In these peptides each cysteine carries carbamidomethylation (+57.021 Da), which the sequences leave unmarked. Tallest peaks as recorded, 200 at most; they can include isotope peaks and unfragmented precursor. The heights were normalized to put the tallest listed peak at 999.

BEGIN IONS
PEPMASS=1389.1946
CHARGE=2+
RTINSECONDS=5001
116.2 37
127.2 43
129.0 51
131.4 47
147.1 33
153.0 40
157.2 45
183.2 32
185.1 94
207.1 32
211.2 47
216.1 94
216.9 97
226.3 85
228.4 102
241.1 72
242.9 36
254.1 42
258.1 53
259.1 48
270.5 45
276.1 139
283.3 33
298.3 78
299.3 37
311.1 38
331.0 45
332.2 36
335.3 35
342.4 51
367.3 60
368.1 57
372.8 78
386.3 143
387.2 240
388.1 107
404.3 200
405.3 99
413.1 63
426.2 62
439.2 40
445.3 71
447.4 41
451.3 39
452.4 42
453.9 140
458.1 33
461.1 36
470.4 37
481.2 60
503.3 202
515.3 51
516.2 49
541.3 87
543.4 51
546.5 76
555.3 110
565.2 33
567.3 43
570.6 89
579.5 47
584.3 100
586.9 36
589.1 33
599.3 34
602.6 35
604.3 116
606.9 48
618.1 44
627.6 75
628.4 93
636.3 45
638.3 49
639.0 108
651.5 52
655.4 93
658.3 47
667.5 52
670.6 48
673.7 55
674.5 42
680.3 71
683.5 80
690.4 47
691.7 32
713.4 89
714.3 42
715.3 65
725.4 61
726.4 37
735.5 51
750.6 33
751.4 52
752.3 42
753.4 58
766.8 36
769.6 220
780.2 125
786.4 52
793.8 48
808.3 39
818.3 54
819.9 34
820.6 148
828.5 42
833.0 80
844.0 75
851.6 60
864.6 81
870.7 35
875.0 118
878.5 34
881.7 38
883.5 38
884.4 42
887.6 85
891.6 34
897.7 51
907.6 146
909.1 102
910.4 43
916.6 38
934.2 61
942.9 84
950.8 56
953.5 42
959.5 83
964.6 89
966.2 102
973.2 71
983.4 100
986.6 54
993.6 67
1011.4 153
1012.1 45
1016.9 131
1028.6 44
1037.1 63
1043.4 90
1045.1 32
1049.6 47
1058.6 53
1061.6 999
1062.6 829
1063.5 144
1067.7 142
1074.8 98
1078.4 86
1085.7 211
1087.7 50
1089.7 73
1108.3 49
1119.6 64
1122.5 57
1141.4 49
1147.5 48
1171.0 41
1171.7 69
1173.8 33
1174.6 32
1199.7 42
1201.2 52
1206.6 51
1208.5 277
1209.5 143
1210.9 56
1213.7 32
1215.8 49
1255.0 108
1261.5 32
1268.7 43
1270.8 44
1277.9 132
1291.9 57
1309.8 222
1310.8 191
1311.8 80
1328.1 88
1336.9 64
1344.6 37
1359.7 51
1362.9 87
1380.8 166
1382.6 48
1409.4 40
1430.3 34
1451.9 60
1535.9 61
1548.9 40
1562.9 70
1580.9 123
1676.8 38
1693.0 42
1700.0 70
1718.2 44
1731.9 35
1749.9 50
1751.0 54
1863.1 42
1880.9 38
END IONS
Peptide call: LALNTDGTLEGLQAATFPGSSETVQEK (confidence 99%)
Mods: none; Chemical formula: C119H193N31O45; Monoisotopic mass: 2776.3767 Da; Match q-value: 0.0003; Source protein: Elongation factor Ts (tsf, A9W4G4); Organism: Methylorubrum extorquens; Precursor neutral mass: 2776.375 Da; Stretches of unproven order: L1-A2, N4-D6, G7-T8, L9-E10, L12-A15, S21-E22
What each peak is: 1061.6 is y10; 1062.6 is y10 M+1; 1208.5 is y11; 387.2 is y3-NH3; 1309.8 is y12; 769.6 is b8-NH3; 1085.7 is b11; 503.3 is y4; 404.3 is y3; 1310.8 is y12 M+1; 1011.4 is b10-NH3; 820.6 is y7; 907.6 is y8; 1209.5 is y11 M+1; 386.3 is y3-H2O; 1067.7 is b11-H2O; 276.1 is y2; 604.3 is y5; 185.1 is b2; 628.4 is b6; 964.6 is y9; 298.3 is b3; 1700.0 is b17-NH3; 1751.0 is y17 M+1; 786.4 is b8; 667.5 is b7-H2O; 1749.9 is y17; 157.2 is a2; 1028.6 is b10; 1693.0 is y16; 1731.9 is y17-H2O; 147.1 is y1

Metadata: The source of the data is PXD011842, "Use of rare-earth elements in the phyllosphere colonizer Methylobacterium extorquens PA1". The sample was obtained from Methylorubrum extorquens PA1. Digestion: trypsin. Measured on Orbitrap Fusion (HCD). Fragment m/z values are accurate only to about 0.5.